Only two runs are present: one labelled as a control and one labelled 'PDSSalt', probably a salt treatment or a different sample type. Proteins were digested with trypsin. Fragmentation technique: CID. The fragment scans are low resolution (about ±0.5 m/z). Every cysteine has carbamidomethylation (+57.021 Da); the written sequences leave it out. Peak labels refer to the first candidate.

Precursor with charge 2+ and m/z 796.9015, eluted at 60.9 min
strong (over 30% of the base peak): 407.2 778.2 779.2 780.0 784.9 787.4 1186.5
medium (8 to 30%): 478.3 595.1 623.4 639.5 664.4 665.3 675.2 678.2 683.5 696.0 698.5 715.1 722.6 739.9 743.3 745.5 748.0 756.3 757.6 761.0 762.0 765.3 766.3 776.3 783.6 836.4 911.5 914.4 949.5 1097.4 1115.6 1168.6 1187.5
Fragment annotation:
407.2	y3 +PYK
478.3	y4 +A
664.4	y6 +DA
765.3	y7 +T
836.4	y8 +A
949.5	y9 +L
1115.6	b10
1186.5	b11 +A
1097.4	b10-H2O
1168.6	b11-H2O
787.4	parent-H2O++
1187.5	b11 iso1
Likeliest peptide: TVEQWLATDAAPYK (high)
Mods: none
Monoisotopic mass: 1591.7882 Da
Explained intensity: 32%
Backbone bonds with an ion: 6 of 13
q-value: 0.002
Peptide ends: one end was not made by the enzyme